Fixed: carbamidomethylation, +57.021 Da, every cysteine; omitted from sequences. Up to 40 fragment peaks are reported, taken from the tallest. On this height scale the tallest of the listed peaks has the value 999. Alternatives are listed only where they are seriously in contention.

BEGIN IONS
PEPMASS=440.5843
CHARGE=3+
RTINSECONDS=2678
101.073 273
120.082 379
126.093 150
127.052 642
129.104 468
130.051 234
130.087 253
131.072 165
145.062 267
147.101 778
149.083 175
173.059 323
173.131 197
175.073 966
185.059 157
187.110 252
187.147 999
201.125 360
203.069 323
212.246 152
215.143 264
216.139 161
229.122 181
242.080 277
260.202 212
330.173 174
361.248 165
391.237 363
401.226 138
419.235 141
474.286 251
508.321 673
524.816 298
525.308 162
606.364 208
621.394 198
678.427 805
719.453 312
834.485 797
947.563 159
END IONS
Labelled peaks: y5+ at 606.364, y6+ +L at 719.453, y8+ +EV at 947.563, y8++ at 474.286, b2+ +LS at 201.125, y1-H2O+ at 129.104, y1-NH3+ at 130.087, a2+ at 173.131, imm F at 120.082
Leading candidate: LSGDEVLSPKFK
Estimated confidence: 0.85
Lower-ranked matches: none
Modifications: none
Formula: C60H98N14O19
Precursor error: +13.5 ppm
Matched intensity: 19%
Bond coverage: 4 of 11
From protein: Myelin transcription factor 1 (MYT1, Q01538)
Protein's organism: Homo sapiens
Stretches of unproven order: L1-S2, G3-D4, E5-V6, S8-K12

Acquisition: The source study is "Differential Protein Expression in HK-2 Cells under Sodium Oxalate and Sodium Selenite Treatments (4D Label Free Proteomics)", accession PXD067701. Sample organism: Homo sapiens. Urea lysis, FASP trypsin digestion; nanoLC (EASY nLC 1200, 30 cm C18, 150 min gradient) on Q Exactive HF-X, data-dependent acquisition, HCD top 60. Recorded for this sample: strain: HK-2; material: cells; treatment: sodium oxalate. Proteins were cut into peptides with trypsin. Precursors were fragmented using HCD.